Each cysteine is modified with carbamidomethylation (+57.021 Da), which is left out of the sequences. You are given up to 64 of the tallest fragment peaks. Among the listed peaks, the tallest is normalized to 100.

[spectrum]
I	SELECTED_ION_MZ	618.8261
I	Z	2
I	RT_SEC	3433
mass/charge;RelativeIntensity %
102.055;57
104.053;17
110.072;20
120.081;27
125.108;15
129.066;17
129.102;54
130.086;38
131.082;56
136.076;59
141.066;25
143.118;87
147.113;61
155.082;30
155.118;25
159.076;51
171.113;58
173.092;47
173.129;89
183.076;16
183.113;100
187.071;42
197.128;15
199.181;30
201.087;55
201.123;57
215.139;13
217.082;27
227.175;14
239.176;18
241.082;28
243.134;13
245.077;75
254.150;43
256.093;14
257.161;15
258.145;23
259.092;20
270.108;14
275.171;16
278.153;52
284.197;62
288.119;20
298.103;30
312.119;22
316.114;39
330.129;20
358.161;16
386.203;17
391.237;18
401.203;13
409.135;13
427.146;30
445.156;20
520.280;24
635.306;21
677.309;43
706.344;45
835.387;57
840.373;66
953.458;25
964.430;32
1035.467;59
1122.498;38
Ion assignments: 102.055 [imm(E)]; 129.102 [y1-H2O]; 130.086 [y1-NH3]; 136.076 [imm(Y)]; 143.118 [a2]; 147.113 [y1]; 171.113 [b2]; 257.161 [y2-H2O]; 258.145 [y2-NH3]; 275.171 [y2]; 284.197 [b3]; 386.203 [y3-H2O]; 677.309 [y6]; 840.373 [y7]; 953.458 [y8]
Likeliest peptide: GILLYGTDEQK (confident, 99%)
Modifications: none
Precursor mass error: -1.7 ppm
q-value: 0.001
Organism: Brugia malayi
Neutral mass: 1235.638 Da
Residues the ladder does not order: G1-I2, G6-E9
Looks chimeric with: LSAEEADEIMK/2 at m/z 618.30, with 201.123 [b2]; 278.153 [y2]; 391.237 [y3]; 401.203 [b4]; 520.280 [y4]; 635.306 [y5]; 706.344 [y6]; 835.387 [y7]; 964.430 [y8]; 1035.467 [y9]; 1122.498 [y10]

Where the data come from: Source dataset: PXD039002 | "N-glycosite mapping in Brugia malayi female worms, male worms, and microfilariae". The sample analysed here came from Brugia malayi. Sample details: material: microfilariae; time: microfilariae; treatment: PNGase F deglycosylation in 18O water; extract: total tryptic peptides (no enrichment). Proteins were cut into peptides with trypsin. Instrument: Q Exactive; fragmentation: HCD.